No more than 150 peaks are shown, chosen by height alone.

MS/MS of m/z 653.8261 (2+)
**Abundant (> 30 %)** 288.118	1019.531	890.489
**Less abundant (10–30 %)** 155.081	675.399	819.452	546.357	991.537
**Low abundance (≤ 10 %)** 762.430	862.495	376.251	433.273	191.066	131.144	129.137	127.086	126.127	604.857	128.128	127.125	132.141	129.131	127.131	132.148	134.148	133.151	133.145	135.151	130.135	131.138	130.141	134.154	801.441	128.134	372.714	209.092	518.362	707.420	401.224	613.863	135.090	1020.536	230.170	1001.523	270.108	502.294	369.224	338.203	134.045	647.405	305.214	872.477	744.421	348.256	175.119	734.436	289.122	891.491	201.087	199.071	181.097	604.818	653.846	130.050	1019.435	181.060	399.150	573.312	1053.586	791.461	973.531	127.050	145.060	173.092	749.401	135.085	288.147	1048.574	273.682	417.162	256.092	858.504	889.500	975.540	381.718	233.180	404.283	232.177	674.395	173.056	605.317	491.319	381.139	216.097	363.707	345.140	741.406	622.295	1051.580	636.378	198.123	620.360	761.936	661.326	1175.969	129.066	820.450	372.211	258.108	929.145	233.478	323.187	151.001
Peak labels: y2 +GD at 191.066, y3 +P at 288.118, y4 +E at 417.162, b1 +[TMTpro]-A at 376.251, b2 +G at 433.273, b3 +L at 546.357, b4 +E at 675.399, b5 +S at 762.430, b6 +G at 819.452, b7 +A at 890.489, b8 +E at 1019.531, y2-H2O at 173.056, y3-H2O at 270.108, y4-H2O at 399.150, b5-H2O at 744.421, b6-H2O at 801.441, b7-H2O at 872.477, b8-H2O at 1001.523, a1 at 348.256, a3 at 518.362, a4 at 647.405, a5 at 734.436, a6 at 791.461, a7 at 862.495, a8 at 991.537, int. SG-H2O at 127.050, int. PG-CO at 127.086, int. GA at 129.066, int. SG at 145.060, int. PG at 155.081, int. AE-CO at 173.092, int. AE at 201.087, int. SGA at 216.097, int. GAE at 258.108, int. ESGA at 345.140, intact tag at 305.214, reporter ion at 126.127, reporter ion at 127.125, reporter ion at 127.131, reporter ion at 128.128, reporter ion at 128.134, reporter ion at 129.131, reporter ion at 129.137, reporter ion at 130.135, reporter ion at 130.141, reporter ion at 131.138, reporter ion at 131.144, reporter ion at 132.141, reporter ion at 132.148, reporter ion at 133.145, reporter ion at 133.151, reporter ion at 134.148, reporter ion at 134.154, reporter ion at 135.151, y3 M+1 at 289.122, b6 M+1 at 820.450, b7 M+1 at 891.491, b8 M+1 at 1020.536
Ranking:
1. [TMTpro]-AGLESGAEPGD | 99%
PTMs: a TMTpro tag on the N-terminus | Precursor error: +0.3 ppm | Bonds covered: 9 of 10 | Protein's organism: Homo sapiens | Observed mass: 1305.638 Da | Termini: one end was not made by the enzyme | Order taken from the database: G10-D11

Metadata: The sample comes from Homo sapiens. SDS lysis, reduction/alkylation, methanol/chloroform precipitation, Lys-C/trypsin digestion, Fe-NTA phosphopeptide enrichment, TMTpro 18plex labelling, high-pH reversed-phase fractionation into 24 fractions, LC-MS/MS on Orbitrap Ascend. Sample details: run type: fraction series; extract: Fe-NTA phosphopeptide enrichment; fraction: 9. The enzyme used for digestion was trypsin. Instrument = Orbitrap Ascend; fragmentation = HCD.